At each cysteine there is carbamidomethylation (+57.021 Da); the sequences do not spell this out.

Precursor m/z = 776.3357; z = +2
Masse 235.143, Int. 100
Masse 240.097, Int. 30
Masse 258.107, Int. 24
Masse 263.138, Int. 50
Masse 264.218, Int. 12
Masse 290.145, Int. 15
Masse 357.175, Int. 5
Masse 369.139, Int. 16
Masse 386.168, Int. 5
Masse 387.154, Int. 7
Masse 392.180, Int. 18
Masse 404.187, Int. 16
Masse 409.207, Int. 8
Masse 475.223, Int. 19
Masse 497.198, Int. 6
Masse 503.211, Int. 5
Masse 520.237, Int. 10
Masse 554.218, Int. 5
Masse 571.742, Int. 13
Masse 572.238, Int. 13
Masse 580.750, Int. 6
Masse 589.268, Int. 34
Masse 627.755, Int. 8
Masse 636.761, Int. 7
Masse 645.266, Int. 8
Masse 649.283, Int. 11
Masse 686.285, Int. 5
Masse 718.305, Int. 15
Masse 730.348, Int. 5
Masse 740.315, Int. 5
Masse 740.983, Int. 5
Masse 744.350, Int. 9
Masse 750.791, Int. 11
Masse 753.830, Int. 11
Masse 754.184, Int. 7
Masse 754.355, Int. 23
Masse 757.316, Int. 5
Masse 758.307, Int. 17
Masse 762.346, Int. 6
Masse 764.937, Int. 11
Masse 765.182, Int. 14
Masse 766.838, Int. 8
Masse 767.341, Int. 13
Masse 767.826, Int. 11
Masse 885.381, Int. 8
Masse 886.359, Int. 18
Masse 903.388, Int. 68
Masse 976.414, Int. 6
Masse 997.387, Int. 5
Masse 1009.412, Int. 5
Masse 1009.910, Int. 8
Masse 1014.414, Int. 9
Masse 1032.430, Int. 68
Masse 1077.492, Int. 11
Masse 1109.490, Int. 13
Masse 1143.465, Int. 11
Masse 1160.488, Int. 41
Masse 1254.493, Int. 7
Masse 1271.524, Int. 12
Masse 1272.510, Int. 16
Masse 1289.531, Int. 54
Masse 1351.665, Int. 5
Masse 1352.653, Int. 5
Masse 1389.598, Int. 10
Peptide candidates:
  YVEQEQGENANDR	high
Chemical formula: C62H94N20O27 | Mass error: -1.9 ppm | Matched intensity: 74% | Backbone bonds with an ion: 9 of 12 | From protein: Exosome complex exonuclease RRP44 (DIS3, Q9Y2L1)
Fragment annotation:
| m/z | ion |
|---|---|
| 235.143 | a2 |
| 240.097 | int. EQ-H2O |
| 258.107 | int. EQ |
| 263.138 | b2 |
| 290.145 | y2 |
| 357.175 | int. VEQ |
| 386.168 | int. QEQ |
| 392.180 | b3 |
| 404.187 | y3 |
| 475.223 | y4 |
| 503.211 | b4-NH3 |
| 520.237 | b4 |
| 571.742 | y10-H2O(2+) |
| 572.238 | y5-NH3 |
| 580.750 | y10(2+) |
| 589.268 | y5 |
| 636.761 | y11-NH3(2+) |
| 645.266 | y11(2+) |
| 649.283 | b5 |
| 686.285 | y12-NH3(2+) |
| 718.305 | y6 |
| 757.316 | y7-H2O |
| 758.307 | y7-NH3 |
| 767.826 | parent-NH3(2+) |
| 885.381 | y8-H2O |
| 886.359 | y8-NH3 |
| 903.388 | y8 |
| 1014.414 | y9-H2O |
| 1032.430 | y9 |
| 1143.465 | y10-NH3 |
| 1160.488 | y10 |
| 1271.524 | y11-H2O |
| 1272.510 | y11-NH3 |
| 1289.531 | y11 |

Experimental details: Biological source: Homo sapiens. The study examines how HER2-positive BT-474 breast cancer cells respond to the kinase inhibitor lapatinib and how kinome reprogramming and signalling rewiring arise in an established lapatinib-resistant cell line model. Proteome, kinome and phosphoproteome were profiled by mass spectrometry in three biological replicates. These are HCD spectra.